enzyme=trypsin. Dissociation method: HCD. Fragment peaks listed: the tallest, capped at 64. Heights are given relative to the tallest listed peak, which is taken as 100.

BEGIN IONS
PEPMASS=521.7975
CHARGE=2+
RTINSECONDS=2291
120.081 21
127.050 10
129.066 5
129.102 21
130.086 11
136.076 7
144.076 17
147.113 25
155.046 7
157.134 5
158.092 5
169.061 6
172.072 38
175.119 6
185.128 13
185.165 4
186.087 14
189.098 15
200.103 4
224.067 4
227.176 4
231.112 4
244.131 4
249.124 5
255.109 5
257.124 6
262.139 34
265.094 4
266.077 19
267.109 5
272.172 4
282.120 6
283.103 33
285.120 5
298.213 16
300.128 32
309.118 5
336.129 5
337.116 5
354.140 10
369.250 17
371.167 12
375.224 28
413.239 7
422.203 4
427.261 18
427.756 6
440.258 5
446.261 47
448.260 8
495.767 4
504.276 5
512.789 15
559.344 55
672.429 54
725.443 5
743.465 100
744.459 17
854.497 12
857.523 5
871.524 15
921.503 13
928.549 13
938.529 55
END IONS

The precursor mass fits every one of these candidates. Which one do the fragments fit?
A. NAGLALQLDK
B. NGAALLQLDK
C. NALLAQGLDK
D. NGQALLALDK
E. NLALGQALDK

Best fit: D
The counts of b and y ions that match are 6 for A, 6 for B, 6 for C, 12 for D and 5 for E.

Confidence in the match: high
Marked peaks: y7 (743.465), y5 (559.344), y6 (672.429), y4 (446.261), b2 (172.072), y2 (262.139), b3-NH3 (283.103), b3 (300.128), y3 (375.224), y1 (147.113), y1-H2O (129.102), y8-H2O++ (427.261), a2 (144.076), int(ALLA) (369.250), int(ALL) (298.213), p-H2O++ (512.789), y8 (871.524), int(GQ) (186.087), int(AL) (185.128), y9 (928.549), b4 (371.167), y8-NH3 (854.497), y1-NH3 (130.086), b4-NH3 (354.140), b2-NH3 (155.046), int(LALD) (413.239), y8-NH3++ (427.756), int(GQA) (257.124), b3-H2O (282.120), int(GQ-CO) (158.092), int(AL-CO) (157.134), int(LL) (227.176), int(QA) (200.103), y2-H2O (244.131)